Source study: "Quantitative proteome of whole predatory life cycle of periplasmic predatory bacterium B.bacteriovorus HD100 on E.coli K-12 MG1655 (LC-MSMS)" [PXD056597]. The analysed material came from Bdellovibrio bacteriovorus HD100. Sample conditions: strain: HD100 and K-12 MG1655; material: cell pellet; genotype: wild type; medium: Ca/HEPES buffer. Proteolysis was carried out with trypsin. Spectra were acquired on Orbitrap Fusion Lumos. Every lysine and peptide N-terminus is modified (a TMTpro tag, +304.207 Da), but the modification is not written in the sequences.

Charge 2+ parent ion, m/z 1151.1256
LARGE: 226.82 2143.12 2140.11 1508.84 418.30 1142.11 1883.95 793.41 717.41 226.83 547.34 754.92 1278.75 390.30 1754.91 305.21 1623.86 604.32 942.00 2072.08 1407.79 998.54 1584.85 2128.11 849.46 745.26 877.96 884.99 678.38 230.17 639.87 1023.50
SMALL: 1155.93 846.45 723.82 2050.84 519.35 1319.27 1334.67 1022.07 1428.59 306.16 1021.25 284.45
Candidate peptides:
- IEMDTEKELANLMR: 99%
Calculated mass: 2300.2365 Da | Precursor error: +0.0 ppm | Backbone bonds with an ion: 12 of 13 | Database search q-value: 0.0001 | Neutral mass: 2300.237 Da
Annotated peaks:
305.21 cleaved tag
306.16 y2
390.30 a1
418.30 b1
519.35 a2
547.34 b2
604.32 y5
639.87 y8^2
678.38 b3
717.41 y6
754.92 y10^2
793.41 b4
846.45 y7
849.46 b9^2
877.96 y12^2
884.99 b10^2
942.00 b11^2
998.54 b12^2
1023.50 b6
1142.11 parent-18^2
1278.75 y8
1407.79 y9
1508.84 y10
1584.85 b8
1623.86 y11
1754.91 y12
1883.95 y13